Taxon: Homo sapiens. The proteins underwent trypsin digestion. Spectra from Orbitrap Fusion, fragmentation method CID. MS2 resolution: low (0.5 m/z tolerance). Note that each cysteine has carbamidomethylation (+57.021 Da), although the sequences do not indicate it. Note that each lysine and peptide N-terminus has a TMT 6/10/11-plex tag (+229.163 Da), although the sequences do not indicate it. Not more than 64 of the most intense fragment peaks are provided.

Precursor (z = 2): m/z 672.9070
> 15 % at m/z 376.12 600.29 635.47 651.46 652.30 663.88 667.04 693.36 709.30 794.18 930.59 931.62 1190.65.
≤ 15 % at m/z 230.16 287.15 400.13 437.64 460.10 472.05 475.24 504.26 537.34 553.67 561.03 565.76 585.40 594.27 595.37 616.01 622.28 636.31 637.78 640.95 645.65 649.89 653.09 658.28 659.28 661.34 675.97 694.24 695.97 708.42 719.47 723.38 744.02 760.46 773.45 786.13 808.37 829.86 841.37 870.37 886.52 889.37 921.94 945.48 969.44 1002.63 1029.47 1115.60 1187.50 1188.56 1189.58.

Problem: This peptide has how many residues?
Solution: Its length is 8 residues.

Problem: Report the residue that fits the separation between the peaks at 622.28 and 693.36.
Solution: The residue matching the gap of 71.08 is alanine (A), residue mass 71.04.

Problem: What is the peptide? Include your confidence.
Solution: GIHDAFVK [99%]

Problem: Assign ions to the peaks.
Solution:
376.12	y1 +K
475.24	y2 +V
622.28	y3 +F
693.36	y4 +A
808.37	y5 +D
945.48	y6 +H
287.15	b1 +G
400.13	b2 +I
537.34	b3 +H
652.30	b4 +D
723.38	b5 +A
870.37	b6 +F
969.44	b7 +V
663.88	p-H2O 2+
694.24	y4 iso1

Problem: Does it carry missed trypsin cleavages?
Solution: Zero.

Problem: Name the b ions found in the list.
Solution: b1, b2, b3, b4, b5, b6 and b7.